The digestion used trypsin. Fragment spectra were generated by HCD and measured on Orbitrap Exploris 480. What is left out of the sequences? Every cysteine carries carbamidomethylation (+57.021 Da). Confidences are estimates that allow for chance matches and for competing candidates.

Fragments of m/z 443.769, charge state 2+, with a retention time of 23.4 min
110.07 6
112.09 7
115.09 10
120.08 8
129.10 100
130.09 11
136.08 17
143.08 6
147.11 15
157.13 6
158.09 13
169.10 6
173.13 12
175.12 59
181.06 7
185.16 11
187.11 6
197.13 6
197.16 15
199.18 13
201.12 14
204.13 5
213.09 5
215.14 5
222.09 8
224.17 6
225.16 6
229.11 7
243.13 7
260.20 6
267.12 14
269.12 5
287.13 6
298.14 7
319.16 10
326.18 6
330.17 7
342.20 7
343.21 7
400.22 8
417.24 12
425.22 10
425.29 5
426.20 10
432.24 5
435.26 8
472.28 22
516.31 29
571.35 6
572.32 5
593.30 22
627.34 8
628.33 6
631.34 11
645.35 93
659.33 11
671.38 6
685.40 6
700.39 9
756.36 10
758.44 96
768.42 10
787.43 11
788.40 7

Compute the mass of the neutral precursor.
(m/z − 1.00728) × 2 = 885.523 Da.

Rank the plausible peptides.
KLEVLER (near certain)

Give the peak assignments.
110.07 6 ?
112.09 7 imm. R-17
115.09 10 ?
120.08 8 ?
129.10 100 ?
130.09 11 ?
136.08 17 ?
143.08 6 ?
147.11 15 ?
157.13 6 ?
158.09 13 y1-17
169.10 6 ?
173.13 12 ?
175.12 59 y1
181.06 7 ?
185.16 11 ?
187.11 6 ?
197.13 6 ?
197.16 15 ?
199.18 13 ?
201.12 14 ?
204.13 5 ?
213.09 5 ?
215.14 5 ?
222.09 8 ?
224.17 6 b2-18
225.16 6 b2-17
229.11 7 ?
243.13 7 ?
260.20 6 ?
267.12 14 ?
269.12 5 ?
287.13 6 y2-17
298.14 7 ?
319.16 10 ?
326.18 6 ?
330.17 7 ?
342.20 7 internal LEV
343.21 7 ?
400.22 8 ?
417.24 12 y3
425.22 10 ?
425.29 5 ?
426.20 10 ?
432.24 5 ?
435.26 8 prec-17^2
472.28 22 ?
516.31 29 y4
571.35 6 ?
572.32 5 ?
593.30 22 ?
627.34 8 y5-18
628.33 6 y5-17
631.34 11 ?
645.35 93 y5
659.33 11 ?
671.38 6 ?
685.40 6 ?
700.39 9 ?
756.36 10 ?
758.44 96 y6
768.42 10 ?
787.43 11 ?
788.40 7 ?